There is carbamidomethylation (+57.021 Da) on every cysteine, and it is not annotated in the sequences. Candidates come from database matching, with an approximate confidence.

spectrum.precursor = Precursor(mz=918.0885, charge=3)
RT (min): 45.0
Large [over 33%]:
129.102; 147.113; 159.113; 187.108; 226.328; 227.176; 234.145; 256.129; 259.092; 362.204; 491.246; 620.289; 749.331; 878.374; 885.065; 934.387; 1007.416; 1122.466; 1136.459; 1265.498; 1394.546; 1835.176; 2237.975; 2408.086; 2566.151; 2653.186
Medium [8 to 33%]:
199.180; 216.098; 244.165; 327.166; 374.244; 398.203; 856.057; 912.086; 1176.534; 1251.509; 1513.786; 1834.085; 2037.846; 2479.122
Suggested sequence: VSSAGLSLKKEEEEEEEEEEEGASK, almost certain
PTMs: none; Formula: C112H182N28O52; Precursor mass error: -0.8 ppm; Matched intensity: 75%; Bond coverage: 17 of 24; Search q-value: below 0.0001
Ions assigned:
- y1, 147.113
- y2, 234.145
- y4, 362.204
- y5, 491.246
- y6, 620.289
- y7, 749.331
- y8, 878.374
- y9, 1007.416
- y10, 1136.459
- y11, 1265.498
- y12, 1394.546
- y17, 2037.846
- y19, 2237.975
- y21, 2408.086
- y22, 2479.122
- y23, 2566.151
- y23^3, 856.057
- y24, 2653.186
- y24^3, 885.065
- b2, 187.108
- y1-H2O, 129.102
- b3-H2O, 256.129
- b4-H2O, 327.166
- a2, 159.113
- prec-H2O^3, 912.086
- int. SAG, 216.098
- int. EE, 259.092

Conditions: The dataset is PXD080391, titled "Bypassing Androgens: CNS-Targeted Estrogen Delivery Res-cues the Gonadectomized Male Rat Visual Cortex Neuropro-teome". The sample originates from Rattus norvegicus. Visual cortex homogenized in 8 M urea, reduced, alkylated, trypsin digested, C18 cleanup; nanoLC on PepMap Neo C18 with Orbitrap Exploris 480, positive mode, DDA (90 min gradient) and DIA (60 min, variable 8 m/z windows). Recorded for this sample: strain: Brown Norway; material: visual cortex; treatment: orchiectomy. Proteins were digested with trypsin. These spectra were measured on Orbitrap Exploris 480.